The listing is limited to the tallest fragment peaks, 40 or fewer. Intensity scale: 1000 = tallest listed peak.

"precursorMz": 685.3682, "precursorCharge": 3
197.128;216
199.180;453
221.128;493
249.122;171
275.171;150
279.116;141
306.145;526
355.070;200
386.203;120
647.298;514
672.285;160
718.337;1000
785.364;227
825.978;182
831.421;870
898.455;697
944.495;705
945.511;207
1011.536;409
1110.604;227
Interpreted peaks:
199.18	a2
275.17	y2
386.20	y3-H2O
647.30	y5
718.34	y6
785.36	b7
831.42	y7
898.46	b8
944.50	y8
1011.54	b9
1110.60	b10
Putative IDs:
1) LLADQEDLLVLIADQEQK: 90%
Formula: C90H152N22O32; Monoisotopic mass: 2053.0943 Da; Error: -5.6 ppm; Backbone bonds with an ion: 8 of 17; Order taken from the database: L1-D7, D14-E16, Q17-K18

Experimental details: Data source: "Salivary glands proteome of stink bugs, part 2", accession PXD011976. Sample source (organism): Nezara viridula. Recorded for this sample: material: salivary glands; sex and stage: mature female; extract: soluble protein extract, trypsin digest. Protease used: trypsin. Source instrument: Q Exactive Plus.